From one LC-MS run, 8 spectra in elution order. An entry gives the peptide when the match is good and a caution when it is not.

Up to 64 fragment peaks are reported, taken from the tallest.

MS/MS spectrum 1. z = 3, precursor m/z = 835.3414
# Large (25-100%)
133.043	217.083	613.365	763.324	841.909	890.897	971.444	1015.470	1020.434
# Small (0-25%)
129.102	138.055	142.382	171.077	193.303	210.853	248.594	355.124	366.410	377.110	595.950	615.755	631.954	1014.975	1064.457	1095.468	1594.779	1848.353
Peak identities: 129.102 (y(1)-H2O); 133.043 (imm(C(cam))); 217.083 (b(2)); 377.110 (b(3)); 613.365 (y(6)); 763.324 (y(7)-NH3); 841.909 (y(17)-H3PO4++); 890.897 (y(17)++); 971.444 (y(20)-H3PO4++); 1014.975 (y(21)-H3PO4++); 1015.470 (y(21)-H3PO4++ iso1); 1020.434 (y(20)++)
Suggested sequence: TDC(+57.02)SSGDASRPSSDNADS(+79.97)PKSGPK with an M+1 precursor, about even; TDC(+57.02)SSGDAS(+79.97)RPSSDNADSPKSGPK with an M+1 precursor, less likely; TDC(+57.02)SSGDASRPSS(+79.97)DNADSPKSGPK with an M+1 precursor, less likely; TDC(+57.02)SSGDASRPS(+79.97)SDNADSPKSGPK with an M+1 precursor, less likely
Observed mass: 2503.002 Da (M+1 peak)

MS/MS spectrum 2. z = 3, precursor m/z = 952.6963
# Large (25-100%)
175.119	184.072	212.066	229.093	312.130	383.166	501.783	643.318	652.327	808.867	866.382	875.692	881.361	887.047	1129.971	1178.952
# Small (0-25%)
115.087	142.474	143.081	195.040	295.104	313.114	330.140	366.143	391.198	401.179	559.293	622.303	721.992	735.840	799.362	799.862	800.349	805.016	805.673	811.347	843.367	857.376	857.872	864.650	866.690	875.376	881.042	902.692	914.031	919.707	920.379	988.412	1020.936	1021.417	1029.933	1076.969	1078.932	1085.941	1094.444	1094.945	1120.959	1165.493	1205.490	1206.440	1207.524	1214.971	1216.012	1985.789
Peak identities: 115.087 (int. AA-CO); 143.081 (int. AA); 175.119 (y(1)); 212.066 (b(2)-NH3); 229.093 (b(2)); 312.130 (b(3)-H2O); 313.114 (b(3)-NH3); 330.140 (b(3)); 383.166 (b(4)-H2O); 401.179 (b(4)); 501.783 (y(10)++); 559.293 (y(11)++); 643.318 (y(13)-H2O++); 652.327 (y(13)++); 808.867 (y(16)-H3PO4++); 857.872 (y(16)++); 866.382 (y(17)-H3PO4++); 919.707 (prec-H3PO4+++); 988.412 (y(19)-H3PO4++); 1078.932 (y(20)-H3PO4++); 1178.952 (y(22)-H3PO4++)
Suggested sequence: NNTAAET(+79.97)EDDES(+79.97)DGEDRGGGTSGVRR with an M+1 precursor, highly likely
Explained intensity: 51%
Bonds covered: 8 of 25
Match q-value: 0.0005
Observed mass: 2855.067 Da (M+1 peak)
Order not fixed by the main ion series: A5-D10, E11-D13, G14-E15, R17-R25

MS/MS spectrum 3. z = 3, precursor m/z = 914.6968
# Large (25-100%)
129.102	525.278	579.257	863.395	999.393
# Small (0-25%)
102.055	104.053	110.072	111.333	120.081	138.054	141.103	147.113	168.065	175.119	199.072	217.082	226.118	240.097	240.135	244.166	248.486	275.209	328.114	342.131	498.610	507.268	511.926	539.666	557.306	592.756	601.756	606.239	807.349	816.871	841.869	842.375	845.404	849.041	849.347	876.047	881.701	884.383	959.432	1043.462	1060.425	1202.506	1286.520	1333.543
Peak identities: 102.055 (imm(E)); 104.053 (imm(M)); 110.072 (imm(H)); 129.102 (y(1)-H2O); 147.113 (y(1)); 199.072 (b(2)-H2O); 217.082 (b(2)); 328.114 (b(3)-H2O); 507.268 (y(5)-H2O); 525.278 (y(5)); 592.756 (b(10)-H2O++); 601.756 (b(10)++); 606.239 (y(11)-H3PO4++); 881.701 (prec-H3PO4+++); 884.383 (y(8)); 959.432 (b(8)); 999.393 (y(9)); 1202.506 (b(10)); 1333.543 (b(11))
Suggested sequence: DTEQKELDQDMVT(+79.97)EDEDDPGSHK with an M+1 precursor, highly likely
Explained intensity: 54%
Bonds covered: 8 of 22
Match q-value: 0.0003
Observed mass: 2741.069 Da (M+1 peak)
Order not fixed by the main ion series: D1-T2, E3-D8, Q9-D10, V12-E14, E16-D18, P19-H22

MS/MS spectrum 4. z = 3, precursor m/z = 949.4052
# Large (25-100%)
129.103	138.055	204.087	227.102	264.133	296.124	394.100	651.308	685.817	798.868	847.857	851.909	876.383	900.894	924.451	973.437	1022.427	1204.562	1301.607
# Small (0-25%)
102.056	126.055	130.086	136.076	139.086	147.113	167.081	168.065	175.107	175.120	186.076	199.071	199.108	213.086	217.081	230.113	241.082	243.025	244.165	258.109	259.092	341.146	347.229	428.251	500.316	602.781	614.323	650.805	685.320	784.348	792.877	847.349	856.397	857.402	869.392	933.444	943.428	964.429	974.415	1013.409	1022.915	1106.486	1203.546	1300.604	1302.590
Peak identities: 102.056 (imm(E)); 129.103 (y(1)-H2O); 130.086 (y(1)-NH3); 147.113 (y(1)); 244.165 (y(2)); 428.251 (y(4)); 784.348 (b(7)-H2O); 792.877 (y(17)-H3PO4++); 876.383 (y(18)-H3PO4++); 973.437 (y(20)-H3PO4++); 1013.409 (y(20)-H2O++); 1022.427 (y(20)++)
Suggested sequence: VSEEQTQPPS(+79.97)PAGAGMSTAMGRS(+79.97)PSPK with an M+1 precursor, less likely; VSEEQTQPPS(+79.97)PAGAGMS(+79.97)TAMGRSPSPK with an M+1 precursor, less likely; VSEEQTQPPS(+79.97)PAGAGMST(+79.97)AMGRSPSPK with an M+1 precursor, less likely
Observed mass: 2845.194 Da (M+1 peak)

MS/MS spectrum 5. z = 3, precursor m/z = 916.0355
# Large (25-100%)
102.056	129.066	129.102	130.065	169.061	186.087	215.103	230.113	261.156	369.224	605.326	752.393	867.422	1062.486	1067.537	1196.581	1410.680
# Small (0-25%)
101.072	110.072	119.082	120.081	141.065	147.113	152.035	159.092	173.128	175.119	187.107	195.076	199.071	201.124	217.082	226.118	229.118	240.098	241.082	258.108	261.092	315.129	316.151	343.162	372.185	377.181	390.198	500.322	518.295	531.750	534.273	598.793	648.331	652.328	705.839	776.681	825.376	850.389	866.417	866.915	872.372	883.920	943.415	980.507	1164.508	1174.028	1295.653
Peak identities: 101.072 (imm(Q)); 102.056 (imm(E)); 120.081 (imm(F)); 129.102 (y(1)-H2O); 147.113 (y(1)); 169.061 (b(2)-NH3); 173.128 (int. SI-CO); 186.087 (b(2)); 187.107 (int. VD-CO); 199.071 (int. ES-H2O); 201.124 (int. SI); 215.103 (int. VD); 217.082 (int. ES); 229.118 (int. VE); 230.113 (int. QE-CO); 240.098 (int. QE-H2O); 258.108 (int. QE); 261.156 (y(2)); 315.129 (b(3)); 316.151 (int. VES); 343.162 (int. QVD); 372.185 (y(3)-H2O); 390.198 (y(3)); 518.295 (y(4)); 534.273 (y(9)++); 598.793 (y(10)++); 605.326 (y(5)); 648.331 (y(11)++); 705.839 (y(12)++); 752.393 (y(6)); 850.389 (y(7)-NH3); 867.422 (y(7)); 883.920 (y(15)++); 980.507 (y(8)); 1067.537 (y(9)); 1196.581 (y(10)); 1295.653 (y(11)); 1410.680 (y(12))
Suggested sequence: GQESS(+79.97)S(+79.97)DQEQVDVESIDFSKENK with an M+1 precursor, about even; GQES(+79.97)SS(+79.97)DQEQVDVESIDFSKENK with an M+1 precursor, less likely; GQES(+79.97)S(+79.97)SDQEQVDVESIDFSKENK with an M+1 precursor, less likely
Observed mass: 2745.085 Da (M+1 peak)

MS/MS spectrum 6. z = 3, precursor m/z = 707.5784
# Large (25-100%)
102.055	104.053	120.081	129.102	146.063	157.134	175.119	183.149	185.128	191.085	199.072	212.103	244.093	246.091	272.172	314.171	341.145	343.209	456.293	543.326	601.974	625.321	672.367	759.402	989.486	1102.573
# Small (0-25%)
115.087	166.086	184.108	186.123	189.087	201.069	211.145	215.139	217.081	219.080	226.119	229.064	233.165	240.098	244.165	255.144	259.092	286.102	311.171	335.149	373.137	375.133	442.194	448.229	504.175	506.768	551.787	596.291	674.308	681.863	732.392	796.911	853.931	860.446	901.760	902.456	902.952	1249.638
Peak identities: 102.055 (imm(E)); 104.053 (imm(M)); 175.119 (y(1)); 229.064 (b(2)-NH3); 246.091 (b(2)); 255.144 (y(2)-NH3); 272.172 (y(2)); 343.209 (y(3)); 373.137 (int. NEE); 375.133 (b(3)); 456.293 (y(4)); 504.175 (b(4)); 543.326 (y(5)); 672.367 (y(6)); 759.402 (y(7))
Suggested sequence: MNEEIS(+79.97)S(+79.97)DS(+79.97)ESESLAPR, highly likely
Explained intensity: 36%
Bonds covered: 10 of 16
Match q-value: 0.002
Observed mass: 2119.713 Da
Order not fixed by the main ion series: M1-N2, I5-E10

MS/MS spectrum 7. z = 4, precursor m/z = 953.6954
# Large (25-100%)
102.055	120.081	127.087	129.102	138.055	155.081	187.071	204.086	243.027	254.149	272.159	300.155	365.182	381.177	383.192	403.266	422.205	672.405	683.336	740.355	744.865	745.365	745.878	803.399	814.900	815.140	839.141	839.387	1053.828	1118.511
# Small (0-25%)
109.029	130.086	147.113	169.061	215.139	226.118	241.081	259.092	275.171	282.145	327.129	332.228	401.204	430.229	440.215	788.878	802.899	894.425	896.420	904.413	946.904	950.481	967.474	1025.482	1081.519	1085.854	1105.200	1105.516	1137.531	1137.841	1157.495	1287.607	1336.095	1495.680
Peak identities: 102.055 (a(1)); 120.081 (imm(F)); 127.087 (int. GP-CO); 129.102 (y(1)-H2O); 130.086 (y(1)-NH3); 147.113 (y(1)); 155.081 (int. GP); 169.061 (b(2)-H2O); 187.071 (b(2)); 215.139 (int. IT); 272.159 (a(3)); 282.145 (b(3)-H2O); 300.155 (b(3)); 332.228 (y(3)); 381.177 (int. PPAD); 383.192 (b(4)-H2O); 401.204 (b(4)); 403.266 (y(4)); 440.215 (b(5)-H2O); 672.405 (y(7)); 839.387 (y(8)); 894.425 (b(19)-H2O++); 896.420 (y(9)); 946.904 (y(18)++); 1053.828 (y(31)+++); 1118.511 (y(33)+++); 1137.531 (y(34)+++); 1157.495 (y(11)); 1336.095 (y(26)++); 1495.680 (y(15)-H3PO4)
Suggested sequence: EGITGPPADSSKPIGPDDAIDALSSDFTC(+57.02)GS(+79.97)PTAAGKK with an M+1 precursor, highly likely
Explained intensity: 53%
Bonds covered: 14 of 37
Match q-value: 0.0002
Observed mass: 3810.752 Da (M+1 peak)
Order not fixed by the main ion series: E1-G2, A8-K12, P13-I20, D21-F27, T28-C29, P32-A34, G36-K37

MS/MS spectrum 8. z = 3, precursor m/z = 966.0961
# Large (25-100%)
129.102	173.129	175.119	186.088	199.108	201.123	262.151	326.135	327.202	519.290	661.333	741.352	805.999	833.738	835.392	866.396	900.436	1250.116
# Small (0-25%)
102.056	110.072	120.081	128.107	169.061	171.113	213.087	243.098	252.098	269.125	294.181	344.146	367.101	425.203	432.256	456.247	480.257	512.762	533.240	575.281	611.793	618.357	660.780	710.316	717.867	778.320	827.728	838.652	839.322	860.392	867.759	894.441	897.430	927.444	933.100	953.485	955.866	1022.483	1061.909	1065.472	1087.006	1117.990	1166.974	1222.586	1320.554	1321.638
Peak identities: 102.056 (imm(E)); 110.072 (imm(H)); 173.129 (a(2)); 175.119 (y(1)); 201.123 (b(2)); 262.151 (y(2)); 327.202 (int. PTK); 432.256 (y(4)); 456.247 (int. PTKE); 512.762 (y(10)-H3PO4++); 519.290 (y(5)); 618.357 (y(6)); 660.780 (y(12)-H3PO4++); 710.316 (y(13)-H3PO4++); 933.100 (prec-H3PO4+++); 953.485 (y(9)-H3PO4); 1320.554 (y(12)-H3PO4)
Suggested sequence: VTPTKESYTEEIVS(+79.97)EAES(+79.97)HVSGISR with an M+1 precursor, highly likely
Explained intensity: 29%
Bonds covered: 6 of 24
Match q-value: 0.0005
Observed mass: 2895.266 Da (M+1 peak)
Order not fixed by the main ion series: V1-T2, P3-H19, G22-I23

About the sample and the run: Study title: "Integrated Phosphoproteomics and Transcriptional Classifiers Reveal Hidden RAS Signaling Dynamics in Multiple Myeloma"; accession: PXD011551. The analysed material came from Homo sapiens. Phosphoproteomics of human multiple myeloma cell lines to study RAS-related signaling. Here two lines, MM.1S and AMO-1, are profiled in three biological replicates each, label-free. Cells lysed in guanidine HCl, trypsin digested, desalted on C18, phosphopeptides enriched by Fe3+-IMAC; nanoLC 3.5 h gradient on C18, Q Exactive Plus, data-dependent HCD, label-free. Experimental condition: health: multiple myeloma; strain: AMO-1; extract: phosphopeptide enrichment (Fe3+-IMAC). Digest: trypsin. Precursors were fragmented using HCD; instrument: Q Exactive Plus.